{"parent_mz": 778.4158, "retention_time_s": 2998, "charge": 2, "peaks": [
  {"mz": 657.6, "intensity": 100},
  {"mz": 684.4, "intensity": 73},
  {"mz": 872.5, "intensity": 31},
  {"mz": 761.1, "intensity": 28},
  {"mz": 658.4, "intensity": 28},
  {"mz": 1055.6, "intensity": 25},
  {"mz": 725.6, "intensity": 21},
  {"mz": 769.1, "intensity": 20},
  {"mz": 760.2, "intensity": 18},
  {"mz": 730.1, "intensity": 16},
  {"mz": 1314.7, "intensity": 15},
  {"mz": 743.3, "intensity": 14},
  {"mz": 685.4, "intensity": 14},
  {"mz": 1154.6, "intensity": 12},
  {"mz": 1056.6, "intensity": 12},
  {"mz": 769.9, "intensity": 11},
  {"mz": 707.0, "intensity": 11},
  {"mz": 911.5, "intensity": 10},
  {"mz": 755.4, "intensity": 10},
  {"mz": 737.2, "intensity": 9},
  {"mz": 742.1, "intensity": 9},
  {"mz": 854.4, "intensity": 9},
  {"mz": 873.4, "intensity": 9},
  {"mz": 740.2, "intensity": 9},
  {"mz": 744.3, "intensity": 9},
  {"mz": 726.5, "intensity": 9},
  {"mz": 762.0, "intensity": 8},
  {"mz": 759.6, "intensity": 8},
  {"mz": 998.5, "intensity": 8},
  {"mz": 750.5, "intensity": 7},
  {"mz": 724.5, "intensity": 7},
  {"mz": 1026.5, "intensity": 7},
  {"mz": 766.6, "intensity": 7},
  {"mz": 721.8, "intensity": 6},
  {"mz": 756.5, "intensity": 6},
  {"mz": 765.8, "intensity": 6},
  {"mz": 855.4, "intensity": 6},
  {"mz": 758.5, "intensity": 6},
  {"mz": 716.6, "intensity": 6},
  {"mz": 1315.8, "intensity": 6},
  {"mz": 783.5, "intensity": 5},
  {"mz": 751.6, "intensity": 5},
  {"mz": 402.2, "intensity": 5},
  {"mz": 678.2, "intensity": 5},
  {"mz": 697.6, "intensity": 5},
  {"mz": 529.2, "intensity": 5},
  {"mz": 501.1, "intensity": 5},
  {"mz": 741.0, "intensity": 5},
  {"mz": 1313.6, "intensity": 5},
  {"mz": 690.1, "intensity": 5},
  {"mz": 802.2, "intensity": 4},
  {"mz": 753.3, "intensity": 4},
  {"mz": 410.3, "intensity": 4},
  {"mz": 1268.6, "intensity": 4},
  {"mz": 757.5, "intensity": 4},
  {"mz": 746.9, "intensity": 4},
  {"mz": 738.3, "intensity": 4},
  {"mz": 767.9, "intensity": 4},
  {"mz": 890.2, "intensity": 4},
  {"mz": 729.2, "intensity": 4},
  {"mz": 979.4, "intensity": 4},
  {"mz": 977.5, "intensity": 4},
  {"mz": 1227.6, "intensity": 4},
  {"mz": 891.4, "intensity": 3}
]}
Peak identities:
y6	684.4
y7 +V	783.5
y8 +Q	911.5
y9 +S	998.5
y10 +G	1055.6
y11 +V	1154.6
y12 +C(+57.02)	1314.7
y12^2+	657.6
b3 +LQC(+57.02)	402.2
b8	872.5
b12	1268.6
b7-H2O	755.4
b8-H2O	854.4
y6 M+1	685.4
b8 M+1	873.4
y10 M+1	1056.6
y12 M+1	1315.8
Suggested sequence: LQC(+57.02)VGSQVPEAVLR (secure)
Modified residues: carbamidomethylation on C3
Molecular formula: C66H114N20O21S
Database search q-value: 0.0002
Precursor neutral mass: 1554.817 Da
Stretches of unproven order: L1-Q2, P9-V12, L13-R14

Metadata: Digest: trypsin. Fragment ions were generated by CID. Fragment m/z values are accurate only to about 0.5.